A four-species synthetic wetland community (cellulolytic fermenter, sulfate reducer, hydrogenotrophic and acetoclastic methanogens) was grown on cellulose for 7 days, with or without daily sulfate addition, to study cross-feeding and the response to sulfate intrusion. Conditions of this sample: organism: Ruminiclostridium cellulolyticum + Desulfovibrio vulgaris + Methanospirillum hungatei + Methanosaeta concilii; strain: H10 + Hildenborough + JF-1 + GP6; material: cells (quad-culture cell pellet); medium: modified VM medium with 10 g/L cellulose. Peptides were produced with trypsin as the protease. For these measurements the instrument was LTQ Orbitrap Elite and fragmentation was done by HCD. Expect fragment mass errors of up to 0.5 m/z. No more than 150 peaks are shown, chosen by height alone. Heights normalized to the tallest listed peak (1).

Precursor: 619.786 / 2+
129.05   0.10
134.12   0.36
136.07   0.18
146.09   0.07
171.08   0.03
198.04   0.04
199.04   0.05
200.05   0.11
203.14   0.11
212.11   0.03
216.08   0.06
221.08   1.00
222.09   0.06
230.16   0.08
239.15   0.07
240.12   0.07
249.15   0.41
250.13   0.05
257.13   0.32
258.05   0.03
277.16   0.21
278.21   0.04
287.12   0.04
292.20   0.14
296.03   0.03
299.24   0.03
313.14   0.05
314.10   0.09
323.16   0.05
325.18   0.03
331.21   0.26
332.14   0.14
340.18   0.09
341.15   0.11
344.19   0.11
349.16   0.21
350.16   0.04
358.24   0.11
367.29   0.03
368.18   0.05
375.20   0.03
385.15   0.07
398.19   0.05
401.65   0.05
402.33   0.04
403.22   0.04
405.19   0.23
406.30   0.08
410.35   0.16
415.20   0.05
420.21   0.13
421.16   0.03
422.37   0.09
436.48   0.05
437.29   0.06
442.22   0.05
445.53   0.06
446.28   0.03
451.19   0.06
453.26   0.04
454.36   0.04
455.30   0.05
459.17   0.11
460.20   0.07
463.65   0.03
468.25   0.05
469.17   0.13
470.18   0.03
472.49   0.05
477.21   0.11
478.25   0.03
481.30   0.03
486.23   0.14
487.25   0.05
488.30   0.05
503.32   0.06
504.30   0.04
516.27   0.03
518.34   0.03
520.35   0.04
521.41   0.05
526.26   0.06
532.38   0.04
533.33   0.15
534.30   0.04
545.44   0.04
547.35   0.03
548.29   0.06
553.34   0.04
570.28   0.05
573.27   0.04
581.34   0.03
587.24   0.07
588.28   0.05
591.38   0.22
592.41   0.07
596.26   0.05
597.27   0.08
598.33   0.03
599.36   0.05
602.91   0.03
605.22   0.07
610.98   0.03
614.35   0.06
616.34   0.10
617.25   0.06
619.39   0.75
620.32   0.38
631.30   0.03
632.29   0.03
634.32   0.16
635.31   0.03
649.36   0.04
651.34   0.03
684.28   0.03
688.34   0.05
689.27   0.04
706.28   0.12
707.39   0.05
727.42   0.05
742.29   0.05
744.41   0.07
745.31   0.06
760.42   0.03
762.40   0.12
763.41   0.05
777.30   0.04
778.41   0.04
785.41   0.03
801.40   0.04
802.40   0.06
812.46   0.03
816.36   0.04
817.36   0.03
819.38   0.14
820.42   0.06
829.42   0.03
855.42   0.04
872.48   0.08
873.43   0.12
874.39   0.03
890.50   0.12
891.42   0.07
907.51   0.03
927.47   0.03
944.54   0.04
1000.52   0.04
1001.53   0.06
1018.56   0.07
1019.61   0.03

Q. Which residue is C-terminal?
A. Aspartate (D).

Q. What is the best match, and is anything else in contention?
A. IYQQTQGAQSD - confident, 99%

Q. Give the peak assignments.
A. 134.12 = y1; 221.08 = y2; 349.16 = y3; 420.21 = y4; 477.21 = y5; 706.28 = y7; 277.16 = b2; 405.19 = b3; 533.33 = b4; 634.32 = b5; 762.40 = b6; 819.38 = b7; 890.50 = b8; 1018.56 = b9; 331.21 = y3-H2O; 459.17 = y5-H2O; 587.24 = y6-H2O; 688.34 = y7-H2O; 816.36 = y8-H2O; 516.27 = b4-NH3; 616.34 = b5-H2O; 744.41 = b6-H2O; 801.40 = b7-H2O; 802.40 = b7-NH3; 872.48 = b8-H2O; 873.43 = b8-NH3; 1000.52 = b9-H2O; 1001.53 = b9-NH3; 249.15 = a2; 136.07 = Imm-Y; 350.16 = y3 iso1; 406.30 = b3 iso1; 421.16 = y4 iso1; 478.25 = y5 iso1; 534.30 = b4 iso1; 635.31 = b5 iso1; 707.39 = y7 iso1; 763.41 = b6 iso1; 820.42 = b7 iso1; 874.39 = b8-NH3 iso1; 891.42 = b8 iso1; 1019.61 = b9 iso1

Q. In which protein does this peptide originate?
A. Chaperone protein DnaK (dnaK, B8I305, Ruminiclostridium cellulolyticum), residues 573 to 583.

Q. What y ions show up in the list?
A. y1, y2, y3, y4, y5 and y7.